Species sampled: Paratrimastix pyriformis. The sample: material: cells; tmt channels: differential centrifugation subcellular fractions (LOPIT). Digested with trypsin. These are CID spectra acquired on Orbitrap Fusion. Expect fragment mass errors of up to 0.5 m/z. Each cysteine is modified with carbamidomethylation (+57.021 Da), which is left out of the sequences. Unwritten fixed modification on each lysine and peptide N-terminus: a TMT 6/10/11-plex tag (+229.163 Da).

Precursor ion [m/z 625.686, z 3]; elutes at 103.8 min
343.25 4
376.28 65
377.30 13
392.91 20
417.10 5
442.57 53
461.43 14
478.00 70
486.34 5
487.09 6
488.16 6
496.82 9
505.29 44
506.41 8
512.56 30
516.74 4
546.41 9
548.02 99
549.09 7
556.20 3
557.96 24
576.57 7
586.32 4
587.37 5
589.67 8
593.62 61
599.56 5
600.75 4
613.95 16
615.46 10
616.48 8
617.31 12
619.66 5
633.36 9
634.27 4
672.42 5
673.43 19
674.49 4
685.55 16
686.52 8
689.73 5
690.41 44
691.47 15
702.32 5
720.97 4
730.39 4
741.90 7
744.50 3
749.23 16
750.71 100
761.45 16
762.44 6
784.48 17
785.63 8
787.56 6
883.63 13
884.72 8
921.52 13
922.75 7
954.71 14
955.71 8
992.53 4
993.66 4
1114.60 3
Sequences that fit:
  DVAAVVVACAGQEK (99%)
Modified residues: only the fixed ones
Share of listed intensity explained: 71%
Cleavages seen: 10 of 13
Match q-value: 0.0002
From protein: Nucleolar MIF4G domain-containing protein 1 (PAPYR_12533, A0ABQ8U1R6)
Protein's organism: Paratrimastix pyriformis
Stretches of unproven order: D1-A4
Labelled peaks: 376.28: y1 | 377.30: y1 M+1 | 392.91: b6++ | 442.57: b7++ | 461.43: y6++ | 478.00: b8++ | 496.82: y7++ | 505.29: y2 | 506.41: y2 M+1 | 546.41: y8++ | 557.96: b9++ | 586.32: b4 | 593.62: b10++ | 615.46: y3-H2O | 633.36: y3 | 634.27: y3 M+1 | 673.43: y4-NH3 | 674.49: y4-NH3 M+1 | 685.55: b5 | 686.52: b5 M+1 | 690.41: y4 | 691.47: y4 M+1 | 744.50: y5-NH3 | 750.71: b13++ | 761.45: y5 | 762.44: y5 M+1 | 784.48: b6 | 785.63: b6 M+1 | 883.63: b7 | 884.72: b7 M+1 | 921.52: y6 | 954.71: b8 | 955.71: b8 M+1 | 992.53: y7 | 1114.60: b9